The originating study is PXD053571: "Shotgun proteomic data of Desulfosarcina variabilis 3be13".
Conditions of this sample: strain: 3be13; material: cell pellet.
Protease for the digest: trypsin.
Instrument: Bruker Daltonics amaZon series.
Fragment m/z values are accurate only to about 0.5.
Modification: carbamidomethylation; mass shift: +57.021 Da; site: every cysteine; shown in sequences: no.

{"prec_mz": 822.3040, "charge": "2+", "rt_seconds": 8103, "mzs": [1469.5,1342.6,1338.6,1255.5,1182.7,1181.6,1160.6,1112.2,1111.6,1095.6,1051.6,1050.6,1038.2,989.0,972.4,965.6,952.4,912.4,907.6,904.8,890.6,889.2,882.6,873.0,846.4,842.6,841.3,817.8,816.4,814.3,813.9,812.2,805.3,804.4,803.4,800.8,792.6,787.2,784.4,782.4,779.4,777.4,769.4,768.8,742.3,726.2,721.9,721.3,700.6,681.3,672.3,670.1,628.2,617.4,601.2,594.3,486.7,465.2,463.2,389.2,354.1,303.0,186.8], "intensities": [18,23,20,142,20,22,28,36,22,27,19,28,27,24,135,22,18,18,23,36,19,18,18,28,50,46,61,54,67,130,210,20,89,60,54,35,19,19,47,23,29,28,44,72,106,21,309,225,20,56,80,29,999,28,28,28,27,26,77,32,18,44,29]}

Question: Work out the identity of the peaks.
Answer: 628.2 y9++; 721.3 y10++; 1255.5 y9; 972.4 y7; 814.3 parent-NH3++; 672.3 b5; 463.2 y3; 841.3 y6; 681.3 y5; 803.4 b6; 389.2 b3; 594.3 y4; 486.7 y7++; 1181.6 b9; 1182.7 b9 M+1; 1469.5 b11

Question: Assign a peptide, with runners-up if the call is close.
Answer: SDWPWMCSMCQR [0.99]

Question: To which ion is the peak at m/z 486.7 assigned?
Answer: The signal at m/z 486.7 corresponds to y7++, namely the last 7 residues (MCSMCQR), charge 2+.